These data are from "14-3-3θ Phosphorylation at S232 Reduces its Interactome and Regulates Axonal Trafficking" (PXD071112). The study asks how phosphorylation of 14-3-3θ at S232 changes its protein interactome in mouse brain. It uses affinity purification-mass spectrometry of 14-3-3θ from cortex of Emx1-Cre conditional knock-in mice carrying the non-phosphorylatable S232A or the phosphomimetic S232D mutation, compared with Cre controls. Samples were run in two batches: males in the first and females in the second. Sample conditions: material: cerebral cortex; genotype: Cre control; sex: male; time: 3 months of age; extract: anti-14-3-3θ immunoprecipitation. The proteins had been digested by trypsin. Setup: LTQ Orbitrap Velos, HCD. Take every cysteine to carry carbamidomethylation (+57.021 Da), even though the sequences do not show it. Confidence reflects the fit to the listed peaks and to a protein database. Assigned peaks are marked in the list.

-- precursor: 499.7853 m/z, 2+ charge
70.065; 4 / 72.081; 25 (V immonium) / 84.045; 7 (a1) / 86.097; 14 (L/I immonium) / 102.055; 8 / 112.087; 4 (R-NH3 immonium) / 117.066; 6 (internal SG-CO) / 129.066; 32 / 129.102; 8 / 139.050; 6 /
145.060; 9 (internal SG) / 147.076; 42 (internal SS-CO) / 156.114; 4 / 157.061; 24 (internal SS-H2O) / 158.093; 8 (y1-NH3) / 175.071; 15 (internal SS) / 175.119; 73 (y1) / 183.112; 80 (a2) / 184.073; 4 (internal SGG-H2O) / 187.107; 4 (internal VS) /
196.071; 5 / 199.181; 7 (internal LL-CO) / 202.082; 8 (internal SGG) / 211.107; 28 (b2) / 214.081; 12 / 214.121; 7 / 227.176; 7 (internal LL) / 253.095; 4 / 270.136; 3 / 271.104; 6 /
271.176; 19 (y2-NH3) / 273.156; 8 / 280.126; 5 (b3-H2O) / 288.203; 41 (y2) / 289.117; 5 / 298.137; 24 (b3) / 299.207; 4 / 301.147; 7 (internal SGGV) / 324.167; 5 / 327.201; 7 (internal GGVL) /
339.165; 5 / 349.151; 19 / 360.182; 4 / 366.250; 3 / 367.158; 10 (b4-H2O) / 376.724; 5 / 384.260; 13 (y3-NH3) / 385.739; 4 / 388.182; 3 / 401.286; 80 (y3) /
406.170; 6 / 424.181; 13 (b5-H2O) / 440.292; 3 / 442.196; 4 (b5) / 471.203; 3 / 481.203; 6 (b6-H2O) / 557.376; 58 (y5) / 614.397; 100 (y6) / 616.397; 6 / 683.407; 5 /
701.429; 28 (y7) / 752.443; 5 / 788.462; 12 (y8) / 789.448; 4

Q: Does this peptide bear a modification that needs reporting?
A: Modified: yes (cyclisation to pyroglutamate on the N-terminus).

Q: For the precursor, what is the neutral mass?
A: The calculation (m/z − 1.00728) × 2 returns 997.556 Da.

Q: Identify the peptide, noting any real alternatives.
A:
1) (-17.03)-QVSSGGVLLR, very strong

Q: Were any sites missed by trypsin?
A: No site was missed.

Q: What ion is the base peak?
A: m/z 614.397 is assigned as y6, that is, the last 6 residues (GGVLLR), charge 1+.

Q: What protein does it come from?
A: Complement C1q subcomponent subunit C (C1qc, Q02105), residues 202 to 211; the same sequence is also encoded elsewhere (other genes: 1).